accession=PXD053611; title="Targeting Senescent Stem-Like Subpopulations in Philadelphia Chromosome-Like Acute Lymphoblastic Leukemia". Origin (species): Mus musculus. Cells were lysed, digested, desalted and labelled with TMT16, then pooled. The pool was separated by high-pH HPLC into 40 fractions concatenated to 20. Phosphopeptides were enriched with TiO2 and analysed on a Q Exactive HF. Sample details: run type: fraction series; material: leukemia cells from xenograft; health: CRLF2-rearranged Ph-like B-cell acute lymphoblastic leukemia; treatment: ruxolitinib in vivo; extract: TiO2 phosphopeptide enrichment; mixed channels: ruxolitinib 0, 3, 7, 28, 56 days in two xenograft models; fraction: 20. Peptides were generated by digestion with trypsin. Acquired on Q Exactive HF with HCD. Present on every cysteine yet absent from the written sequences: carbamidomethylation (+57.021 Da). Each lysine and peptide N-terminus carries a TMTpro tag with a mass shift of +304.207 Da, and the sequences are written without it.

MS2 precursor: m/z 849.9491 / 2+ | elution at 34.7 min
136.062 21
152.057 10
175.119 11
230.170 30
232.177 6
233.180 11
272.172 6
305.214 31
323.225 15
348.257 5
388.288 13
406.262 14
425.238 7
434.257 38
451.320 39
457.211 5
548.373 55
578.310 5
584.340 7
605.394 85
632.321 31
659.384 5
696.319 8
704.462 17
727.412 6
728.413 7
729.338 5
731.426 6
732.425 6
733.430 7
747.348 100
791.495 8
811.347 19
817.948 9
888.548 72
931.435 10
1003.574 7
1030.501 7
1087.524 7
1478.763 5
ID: EM(ox)DDPSVGPK
Estimated confidence: 99%
Modified residues: oxidation on M2
Formula: C60[13C]14H121N13[15N]4O25S
Calculated mass: 1697.8791 Da
Bonds covered: 8 of 9
From protein: Splicing factor 3B subunit 2 (Sf3b2, Q3UJB0)
Protein's organism: Mus musculus
Stretches of unproven order: M2-D3
Marked peaks: 305.21 (intact tag), 406.26 (a1), 434.26 (b1), 451.32 (y1), 548.37 (y2), 605.39 (y3), 632.32 (b3-CH4SO), 696.32 (b3), 704.46 (y4), 747.35 (b4-CH4SO), 791.50 (y5), 811.35 (b4), 817.95 (p-CH4SO++), 888.55 (y6), 931.44 (b6-CH4SO), 1003.57 (y7), 1030.50 (b7-CH4SO), 1087.52 (b8-CH4SO)